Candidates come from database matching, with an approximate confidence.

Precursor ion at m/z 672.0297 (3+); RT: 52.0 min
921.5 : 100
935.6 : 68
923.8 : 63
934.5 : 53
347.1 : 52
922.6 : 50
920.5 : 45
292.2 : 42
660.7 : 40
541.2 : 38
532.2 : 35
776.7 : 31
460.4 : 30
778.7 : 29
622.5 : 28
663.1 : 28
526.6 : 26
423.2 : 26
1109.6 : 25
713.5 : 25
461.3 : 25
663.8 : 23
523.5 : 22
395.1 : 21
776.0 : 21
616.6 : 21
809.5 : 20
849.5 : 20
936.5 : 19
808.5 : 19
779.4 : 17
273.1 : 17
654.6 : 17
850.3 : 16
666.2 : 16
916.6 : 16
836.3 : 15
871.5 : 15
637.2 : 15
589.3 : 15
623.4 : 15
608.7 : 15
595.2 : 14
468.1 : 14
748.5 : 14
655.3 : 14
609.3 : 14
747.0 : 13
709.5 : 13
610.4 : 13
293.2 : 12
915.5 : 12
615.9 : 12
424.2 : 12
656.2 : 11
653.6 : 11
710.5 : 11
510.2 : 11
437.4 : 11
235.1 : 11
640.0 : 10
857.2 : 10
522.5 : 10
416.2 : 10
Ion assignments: 589.3 (y5) | 934.5 (y8) | 653.6 (y12++) | 622.5 (b6) | 709.5 (b7) | 808.5 (b8) | 541.2 (b11++) | 640.0 (b13++) | 713.5 (b14++) | 920.5 (b18++) | 666.2 (prec-H2O+++) | 623.4 (b6 iso1)
Candidates:
1. RLPAAISVGTNPTFDGLER 0.90
PTMs: none | Precursor error: +1.5 ppm | Bonds covered: 7 of 18 | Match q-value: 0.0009

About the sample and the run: Species: Cutibacterium granulosum DSM 20700. Digestion of the proteins employed trypsin. The fragmentation method was CID, and the measurements were made on Orbitrap Fusion Lumos. Fragments were measured at unit resolution, so match them within 0.5 m/z.